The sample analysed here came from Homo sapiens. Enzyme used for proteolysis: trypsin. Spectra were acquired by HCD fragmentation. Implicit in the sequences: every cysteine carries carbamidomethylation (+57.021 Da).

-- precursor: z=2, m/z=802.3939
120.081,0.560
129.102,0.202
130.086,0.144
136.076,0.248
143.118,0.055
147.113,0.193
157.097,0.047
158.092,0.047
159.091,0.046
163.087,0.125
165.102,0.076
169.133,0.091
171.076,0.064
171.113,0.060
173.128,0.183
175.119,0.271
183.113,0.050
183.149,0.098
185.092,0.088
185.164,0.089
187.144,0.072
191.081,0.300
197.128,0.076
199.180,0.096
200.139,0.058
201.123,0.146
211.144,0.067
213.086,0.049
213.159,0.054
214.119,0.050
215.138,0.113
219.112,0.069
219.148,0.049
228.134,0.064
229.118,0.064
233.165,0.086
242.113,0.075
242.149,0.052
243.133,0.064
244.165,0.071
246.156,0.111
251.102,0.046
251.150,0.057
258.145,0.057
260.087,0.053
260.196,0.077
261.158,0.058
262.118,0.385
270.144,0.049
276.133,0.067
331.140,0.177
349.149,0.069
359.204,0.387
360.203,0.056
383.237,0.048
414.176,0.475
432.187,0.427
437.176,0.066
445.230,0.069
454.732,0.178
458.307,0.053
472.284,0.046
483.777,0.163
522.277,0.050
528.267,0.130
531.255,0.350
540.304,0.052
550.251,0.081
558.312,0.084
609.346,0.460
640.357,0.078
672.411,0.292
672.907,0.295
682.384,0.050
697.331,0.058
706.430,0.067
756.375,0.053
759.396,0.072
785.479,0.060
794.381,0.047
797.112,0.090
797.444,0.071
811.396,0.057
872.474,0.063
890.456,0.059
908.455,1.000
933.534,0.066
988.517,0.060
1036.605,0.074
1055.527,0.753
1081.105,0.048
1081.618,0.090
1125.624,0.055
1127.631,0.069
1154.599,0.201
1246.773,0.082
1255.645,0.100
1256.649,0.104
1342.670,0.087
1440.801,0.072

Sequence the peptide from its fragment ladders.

The precursor's neutral mass is 1602.773 Da, given m/z 802.3939 and charge 2+.

y series | from C-terminus | start H2O + H+ (19.018):
y1 175.119: +156.101 = R
y3 359.204: +184.085 = a gap that may be P + S (this step gives no order)
y4 472.284: +113.080 = L/I
y5 609.346: +137.062 = H
y7 811.396: +202.050 = a gap that may be D + S (this step gives no order)
y8 908.455: +97.059 = P
y9 1055.527: +147.072 = F
y10 1154.599: +99.072 = V
y11 1255.645: +101.046 = T
y12 1342.670: +87.025 = S
Delta (MH+ - last y): 261.11 = a gap that may be F + N (this step gives no order)

b ions, from the N-terminus, starting at a proton (1.007):
b1 191.081: +190.074 = F with the terminal +43.01
b2 262.118: +71.037 = A
b3 349.149: +87.031 = S

Sequence with mass gaps: [+43.0058]-FASTVFP[202.050 Da]HL[184.085 Da]R. Mass does not tell L from I, so L stands for either.

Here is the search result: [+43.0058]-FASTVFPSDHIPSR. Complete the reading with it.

SD weighs 202.059, for the gap of 202.050.
PS weighs 184.085, for the gap of 184.085.
Total: 1602.779 Da calculated, 1602.773 Da from the precursor.

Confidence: 0.99
Fragment matches:
120.081: F immonium
157.097: int(PS-CO)
158.092: y1-NH3
163.087: a1
173.128: int(TV-CO)
175.119: y1
183.113: int(TV-H2O)
183.149: int(IP-CO)
185.092: int(PS)
191.081: b1
201.123: int(TV)
211.144: int(IP)
251.150: int(HI)
262.118: b2
331.140: b3-H2O
349.149: b3
359.204: y3
432.187: b4-H2O
437.176: int(PSDH)
454.732: y8^2
472.284: y4
528.267: y9^2
531.255: b5-H2O
609.346: y5
794.381: y7-NH3
811.396: y7
890.456: y8-H2O
908.455: y8
1055.527: y9
1154.599: y10
1255.645: y11
1256.649: y11 M+1
1342.670: y12